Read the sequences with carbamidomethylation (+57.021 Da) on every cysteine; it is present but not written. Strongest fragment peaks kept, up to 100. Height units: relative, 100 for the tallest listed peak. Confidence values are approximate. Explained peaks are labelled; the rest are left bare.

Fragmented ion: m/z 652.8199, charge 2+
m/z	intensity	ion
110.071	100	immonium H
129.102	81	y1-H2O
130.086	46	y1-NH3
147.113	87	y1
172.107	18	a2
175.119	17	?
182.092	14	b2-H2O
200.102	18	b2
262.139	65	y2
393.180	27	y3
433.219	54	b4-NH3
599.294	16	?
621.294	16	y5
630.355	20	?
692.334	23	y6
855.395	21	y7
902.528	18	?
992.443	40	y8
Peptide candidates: {"QALHYALDMDK": "99%"}
Monoisotopic mass: 1303.6231 Da | Share of listed intensity explained: 90% | Backbone bonds with an ion: 8 of 10 | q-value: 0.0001 | Neutral mass: 1303.625 Da | Order not fixed by the main ion series: Q1-A2, L7-D8

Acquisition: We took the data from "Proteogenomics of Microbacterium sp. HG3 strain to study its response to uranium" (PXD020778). Organism: Microbacterium sp. Sample details: strain: HG3. Proteolysis: trypsin. Measurements were performed with Q Exactive HF as the instrument.